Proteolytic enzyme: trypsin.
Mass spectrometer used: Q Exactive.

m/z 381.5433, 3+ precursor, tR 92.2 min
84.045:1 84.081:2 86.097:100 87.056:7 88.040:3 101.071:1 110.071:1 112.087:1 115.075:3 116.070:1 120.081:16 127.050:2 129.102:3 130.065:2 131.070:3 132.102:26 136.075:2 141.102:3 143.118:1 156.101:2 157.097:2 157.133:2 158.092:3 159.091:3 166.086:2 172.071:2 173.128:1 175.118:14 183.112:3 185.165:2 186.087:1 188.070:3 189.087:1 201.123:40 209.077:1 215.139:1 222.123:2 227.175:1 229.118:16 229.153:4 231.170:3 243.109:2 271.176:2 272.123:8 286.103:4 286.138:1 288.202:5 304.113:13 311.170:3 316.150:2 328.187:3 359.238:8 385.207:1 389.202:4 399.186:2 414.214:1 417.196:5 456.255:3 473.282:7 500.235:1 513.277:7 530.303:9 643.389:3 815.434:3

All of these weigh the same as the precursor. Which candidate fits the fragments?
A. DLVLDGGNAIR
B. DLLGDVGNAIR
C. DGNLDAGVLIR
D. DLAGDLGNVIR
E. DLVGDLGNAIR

E: DLVGDLGNAIR.

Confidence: very strong
Fragment assignments: [(86.097, "Imm-L/I"), (87.056, "Imm-N"), (88.040, "a1"), (112.087, "Imm-R-NH3"), (129.102, "VG-CO internal"), (157.097, "VG internal"), (158.092, "y1-NH3"), (172.071, "GN internal"), (175.118, "y1"), (186.087, "NA internal"), (201.123, "a2"), (229.118, "b2"), (243.109, "GNA internal"), (271.176, "y2-NH3"), (272.123, "VGD internal"), (286.138, "GDL internal"), (288.202, "y2"), (328.187, "b3"), (359.238, "y3"), (385.207, "b4"), (456.255, "y4-NH3"), (473.282, "y4"), (500.235, "b5"), (513.277, "y5-NH3"), (530.303, "y5"), (643.389, "y6"), (815.434, "y8")]